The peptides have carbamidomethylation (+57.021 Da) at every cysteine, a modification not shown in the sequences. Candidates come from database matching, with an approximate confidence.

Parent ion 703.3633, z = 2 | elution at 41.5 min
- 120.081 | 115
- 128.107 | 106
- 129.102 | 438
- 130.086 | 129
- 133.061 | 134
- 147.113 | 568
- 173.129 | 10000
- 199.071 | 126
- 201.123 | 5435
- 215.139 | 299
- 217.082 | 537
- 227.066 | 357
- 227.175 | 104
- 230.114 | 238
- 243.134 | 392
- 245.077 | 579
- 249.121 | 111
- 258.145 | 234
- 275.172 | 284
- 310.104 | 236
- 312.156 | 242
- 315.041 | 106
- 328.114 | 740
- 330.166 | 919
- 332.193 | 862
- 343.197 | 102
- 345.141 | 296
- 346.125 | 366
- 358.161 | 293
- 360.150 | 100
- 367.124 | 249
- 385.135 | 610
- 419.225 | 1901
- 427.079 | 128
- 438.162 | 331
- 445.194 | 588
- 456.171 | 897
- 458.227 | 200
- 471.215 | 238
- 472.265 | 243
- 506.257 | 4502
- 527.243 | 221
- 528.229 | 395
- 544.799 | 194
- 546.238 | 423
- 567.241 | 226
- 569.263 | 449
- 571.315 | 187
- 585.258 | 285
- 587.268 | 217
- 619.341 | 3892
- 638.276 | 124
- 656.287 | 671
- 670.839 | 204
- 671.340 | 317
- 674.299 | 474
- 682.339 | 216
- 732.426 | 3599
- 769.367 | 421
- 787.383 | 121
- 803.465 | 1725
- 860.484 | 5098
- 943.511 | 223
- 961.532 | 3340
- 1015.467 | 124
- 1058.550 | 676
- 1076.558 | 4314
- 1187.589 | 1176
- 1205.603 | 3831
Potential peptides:
* SLEDTGALLSSGQK - 99%
Chemical formula: C58H100N16O24
Explained intensity: 90%
Cleavages seen: 12 of 13
Neutral mass: 1404.712 Da
Ions assigned:
  129.102 y1-H2O
  130.086 y1-NH3
  147.113 y1
  173.129 a2
  199.071 int. DT-H2O
  201.123 b2
  215.139 int. LE-CO
  217.082 int. DT
  227.066 int. ED-H2O
  227.175 int. LL
  230.114 int. TGA
  243.134 int. LE
  245.077 int. ED
  258.145 y2-NH3
  275.172 y2
  312.156 b3-H2O
  328.114 int. EDT-H2O
  330.166 b3
  332.193 y3
  343.197 int. TGAL
  345.141 int. DTGA
  346.125 int. EDT
  358.161 int. LED
  360.150 int. SSGQ
  419.225 y4
  445.194 b4
  472.265 y10-H2O++
  506.257 y5
  528.229 b5-H2O
  546.238 b5
  619.341 y6
  656.287 b7-H2O
  674.299 b7
  732.426 y7
  769.367 b8-H2O
  787.383 b8
  803.465 y8
  860.484 y9
  961.532 y10
  1058.550 y11-H2O
  1076.558 y11
  1187.589 y12-H2O
  1205.603 y12

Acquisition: This sample is of Homo sapiens origin. Peptide fragmentation: HCD.